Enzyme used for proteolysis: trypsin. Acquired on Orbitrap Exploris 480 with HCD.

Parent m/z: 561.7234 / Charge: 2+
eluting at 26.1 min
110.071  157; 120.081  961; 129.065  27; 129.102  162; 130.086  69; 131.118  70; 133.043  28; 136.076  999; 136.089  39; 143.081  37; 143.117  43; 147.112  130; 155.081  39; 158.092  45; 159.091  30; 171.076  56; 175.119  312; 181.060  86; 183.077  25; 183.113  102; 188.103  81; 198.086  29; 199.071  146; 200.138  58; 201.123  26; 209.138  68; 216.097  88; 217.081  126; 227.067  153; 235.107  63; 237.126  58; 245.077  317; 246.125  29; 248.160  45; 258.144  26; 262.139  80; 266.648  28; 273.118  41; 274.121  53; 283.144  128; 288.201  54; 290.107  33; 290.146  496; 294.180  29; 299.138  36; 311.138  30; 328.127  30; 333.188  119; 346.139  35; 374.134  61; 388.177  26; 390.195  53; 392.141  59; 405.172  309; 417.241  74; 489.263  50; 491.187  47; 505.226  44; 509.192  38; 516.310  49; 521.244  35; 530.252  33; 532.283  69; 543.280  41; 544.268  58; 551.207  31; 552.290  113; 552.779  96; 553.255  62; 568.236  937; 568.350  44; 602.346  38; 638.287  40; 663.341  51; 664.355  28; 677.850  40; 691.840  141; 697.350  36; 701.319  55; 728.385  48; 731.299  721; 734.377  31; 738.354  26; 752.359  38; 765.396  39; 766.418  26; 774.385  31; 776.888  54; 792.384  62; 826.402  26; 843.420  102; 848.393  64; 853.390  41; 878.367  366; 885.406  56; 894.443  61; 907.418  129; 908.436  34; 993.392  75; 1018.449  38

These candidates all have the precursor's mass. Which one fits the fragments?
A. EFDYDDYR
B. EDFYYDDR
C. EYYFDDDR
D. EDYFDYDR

The peptide is EDFYYDDR (B).

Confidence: confident, 99%
Ion assignments: {"y_1": 175.12, "y_2": 290.15, "y_3": 405.17, "y_4": 568.24, "y_5": 731.30, "y_6": 878.37, "y_7": 993.39, "b_2": 245.08, "b_3": 392.14, "y_1-NH3": 158.09, "y_2-NH3": 273.12, "y_4-NH3": 551.21, "b_2-H2O": 227.07, "b_3-H2O": 374.13, "a_2": 217.08, "int(FY-CO)": 283.14, "int(FY)": 311.14, "immonium F": 120.08, "immonium Y": 136.08}